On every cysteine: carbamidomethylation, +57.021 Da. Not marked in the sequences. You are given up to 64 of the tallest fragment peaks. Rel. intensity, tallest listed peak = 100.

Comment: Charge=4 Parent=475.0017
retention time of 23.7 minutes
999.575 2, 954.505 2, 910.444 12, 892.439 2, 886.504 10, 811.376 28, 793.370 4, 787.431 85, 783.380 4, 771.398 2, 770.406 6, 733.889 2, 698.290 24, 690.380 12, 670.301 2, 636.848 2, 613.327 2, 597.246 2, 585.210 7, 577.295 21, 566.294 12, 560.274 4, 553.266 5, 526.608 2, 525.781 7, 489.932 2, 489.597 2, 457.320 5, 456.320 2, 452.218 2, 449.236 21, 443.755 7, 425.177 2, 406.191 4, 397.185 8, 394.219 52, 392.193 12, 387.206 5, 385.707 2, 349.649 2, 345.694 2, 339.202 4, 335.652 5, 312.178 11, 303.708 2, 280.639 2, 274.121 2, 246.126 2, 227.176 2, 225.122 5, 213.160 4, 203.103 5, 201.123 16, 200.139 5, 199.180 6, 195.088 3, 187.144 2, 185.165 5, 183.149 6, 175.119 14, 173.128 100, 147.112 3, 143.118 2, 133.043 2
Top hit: SLTEGHCLIVPLQHHR
Estimated confidence: 0.99
Close rivals: none found
Modifications: only the fixed ones
Formula: C82H133N27O23S
Error: -0.6 ppm
Matched intensity: 72%
Backbone bonds with an ion: 11 of 15
From protein: CWF19-like protein 2 (CWF19L2, Q2TBE0)
Protein positions: 705-720
Precursor neutral mass: 1895.978 Da
Residues whose order the peaks leave open: S1-L2, T3-E4, G5-H6, C7-L8
What each peak is:
| m/z | ion |
|---|---|
| 175.119 | y1 |
| 312.178 | y2 |
| 449.236 | y3 |
| 225.122 | y3++ |
| 577.295 | y4 |
| 690.380 | y5 |
| 345.694 | y5++ |
| 787.431 | y6 |
| 394.219 | y6++ |
| 886.504 | y7 |
| 443.755 | y7++ |
| 999.575 | y8 |
| 636.848 | y10++ |
| 733.889 | y12++ |
| 489.597 | y12+++ |
| 566.294 | y14+++ |
| 201.123 | b2 |
| 560.274 | y4-NH3 |
| 280.639 | y4-NH3++ |
| 770.406 | y6-NH3 |
| 385.707 | y6-NH3++ |
| 173.128 | a2 |
| 185.165 | internal-IV-CO |
| 195.088 | internal-GH |
| 199.180 | internal-LI-CO |
| 213.160 | internal-IV |
| 227.176 | internal-LI |
| 246.126 | internal-CL-CO |
| 274.121 | internal-CL |
| 339.202 | internal-PLQ |
| 387.206 | internal-CLI |
| 425.177 | internal-TEGH |
| 133.043 | Imm-C(cam) |
| 489.932 | y12+++ 13C |

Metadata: The sample was obtained from Homo sapiens. Sample details: run type: fraction series; strain: Hep3B; material: cells; health: hepatocellular carcinoma; method: Q Exactive, data-dependent LC-MS/MS; fraction: fraction 11. MS/MS fragmentation: HCD.